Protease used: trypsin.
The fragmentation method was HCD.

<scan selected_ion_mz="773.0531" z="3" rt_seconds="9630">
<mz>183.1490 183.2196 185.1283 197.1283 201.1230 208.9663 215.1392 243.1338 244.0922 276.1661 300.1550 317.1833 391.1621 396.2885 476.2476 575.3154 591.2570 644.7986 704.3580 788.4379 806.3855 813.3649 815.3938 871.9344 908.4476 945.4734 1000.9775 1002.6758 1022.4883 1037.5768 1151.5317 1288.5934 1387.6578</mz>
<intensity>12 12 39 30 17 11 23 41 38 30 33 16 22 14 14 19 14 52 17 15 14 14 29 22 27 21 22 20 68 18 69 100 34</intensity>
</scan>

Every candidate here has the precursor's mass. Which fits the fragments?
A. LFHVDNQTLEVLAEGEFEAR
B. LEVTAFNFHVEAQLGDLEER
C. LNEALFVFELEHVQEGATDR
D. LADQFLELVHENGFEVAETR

D
Tally of matched b and y ions: 0 for A, 1 for B, 2 for C and 14 for D.

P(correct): 99%
Peak annotations: 185.13 (b2), 215.14 (int(LE-CO)), 243.13 (int(LE)), 244.09 (int(DQ)), 276.17 (y2), 300.16 (b3), 391.16 (int(DQF)), 476.25 (y4), 575.32 (y5), 644.80 (y11(2+)), 704.36 (y6), 806.39 (y14-H2O(2+)), 815.39 (y14(2+)), 908.45 (y8), 945.47 (y16(2+)), 1022.49 (y9), 1151.53 (y10), 1288.59 (y11), 1387.66 (y12)